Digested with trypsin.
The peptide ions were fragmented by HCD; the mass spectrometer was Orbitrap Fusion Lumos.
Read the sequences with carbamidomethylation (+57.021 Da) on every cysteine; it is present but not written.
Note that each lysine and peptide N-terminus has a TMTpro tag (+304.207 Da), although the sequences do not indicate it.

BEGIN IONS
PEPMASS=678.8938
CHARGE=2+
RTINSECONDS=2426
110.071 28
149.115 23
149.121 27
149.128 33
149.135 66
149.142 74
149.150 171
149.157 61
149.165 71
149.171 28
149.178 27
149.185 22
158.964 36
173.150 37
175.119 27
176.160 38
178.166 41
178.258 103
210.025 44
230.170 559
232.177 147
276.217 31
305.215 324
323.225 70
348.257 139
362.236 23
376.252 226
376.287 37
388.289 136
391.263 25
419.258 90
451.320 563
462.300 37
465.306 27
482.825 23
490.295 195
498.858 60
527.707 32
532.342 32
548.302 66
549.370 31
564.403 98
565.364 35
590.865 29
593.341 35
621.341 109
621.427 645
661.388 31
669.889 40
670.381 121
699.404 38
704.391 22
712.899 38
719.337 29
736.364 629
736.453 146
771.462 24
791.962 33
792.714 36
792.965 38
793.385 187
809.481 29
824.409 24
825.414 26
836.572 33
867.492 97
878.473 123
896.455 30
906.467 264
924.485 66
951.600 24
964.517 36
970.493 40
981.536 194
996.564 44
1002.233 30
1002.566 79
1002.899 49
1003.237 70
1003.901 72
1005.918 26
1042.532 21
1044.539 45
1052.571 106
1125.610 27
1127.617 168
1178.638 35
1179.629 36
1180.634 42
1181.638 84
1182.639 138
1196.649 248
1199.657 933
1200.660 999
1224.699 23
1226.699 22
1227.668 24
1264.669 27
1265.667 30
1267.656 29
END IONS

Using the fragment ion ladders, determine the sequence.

Precursor record: m/z 678.8938 | charge 2+ | neutral mass 1355.773 Da.

y series | from C-terminus | start H2O + H+ (19.018):
y1 451.320: +432.302 = K(+304.21)
y2 564.403: +113.083 = L/I
y3 621.427: +57.024 = G
y4 736.453: +115.026 = D
y5 867.492: +131.039 = M
y6 981.536: +114.044 = N
Delta mass, final y ion to intact peptide (MH+): 375.24 = A with the terminal +304.21

For the b series, read from the N-terminus and start from a proton (1.007):
b1 376.252: +375.245 = A with the terminal +304.21
b2 490.295: +114.043 = N
b3 621.341: +131.046 = M
b4 736.364: +115.023 = D
b5 793.385: +57.021 = G
b6 906.467: +113.082 = L/I
From the end of the b ladder to the whole peptide (MH+, less water): 432.30 = K(+304.21)

The peptide comes out as ANMDGLK, calculated mass 1355.773 Da. The steps do not tell L from I, so the letters chosen there are not shown by the ladders.

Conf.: 99%
Marked peaks:
621.43  y3
736.36  b4
451.32  y1
305.22  tag ion
906.47  b6
376.25  b1
490.30  b2
981.54  y6
793.39  b5
736.45  y4
348.26  a1
878.47  a6
670.38  parent-NH3++
621.34  b3
564.40  y2
867.49  y5
669.89  parent-H2O++
462.30  a2
964.52  y6-NH3
593.34  a3
719.34  b4-NH3